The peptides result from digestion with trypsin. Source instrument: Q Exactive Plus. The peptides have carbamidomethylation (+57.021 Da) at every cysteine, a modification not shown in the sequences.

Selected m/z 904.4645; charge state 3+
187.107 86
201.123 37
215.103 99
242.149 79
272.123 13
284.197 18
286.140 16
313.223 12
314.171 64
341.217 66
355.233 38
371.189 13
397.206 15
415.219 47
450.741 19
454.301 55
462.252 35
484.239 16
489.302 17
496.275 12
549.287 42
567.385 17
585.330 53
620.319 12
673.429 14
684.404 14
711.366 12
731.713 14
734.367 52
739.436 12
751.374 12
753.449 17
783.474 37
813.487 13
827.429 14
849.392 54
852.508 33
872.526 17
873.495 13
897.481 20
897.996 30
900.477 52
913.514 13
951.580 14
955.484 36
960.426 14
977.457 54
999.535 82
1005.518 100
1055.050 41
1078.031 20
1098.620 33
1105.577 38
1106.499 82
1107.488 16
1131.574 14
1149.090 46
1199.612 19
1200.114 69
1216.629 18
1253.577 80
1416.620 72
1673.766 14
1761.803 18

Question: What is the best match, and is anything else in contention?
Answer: AVAVLIGEVVSGTVYFEQDNASSEVK - 0.99

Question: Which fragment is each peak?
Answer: 242.15 b3, 284.20 internal AVL, 286.14 internal GEV, 313.22 a4, 341.22 b4, 415.22 internal EVVS, 454.30 b5, 462.25 y4, 549.29 y5, 567.39 b6, 620.32 y6, 734.37 y7, 753.45 b8, 849.39 y8, 852.51 b9, 951.58 b10, 960.43 y9-NH3, 977.46 y9, 1106.50 y10, 1253.58 y11, 1416.62 y12, 1673.77 y15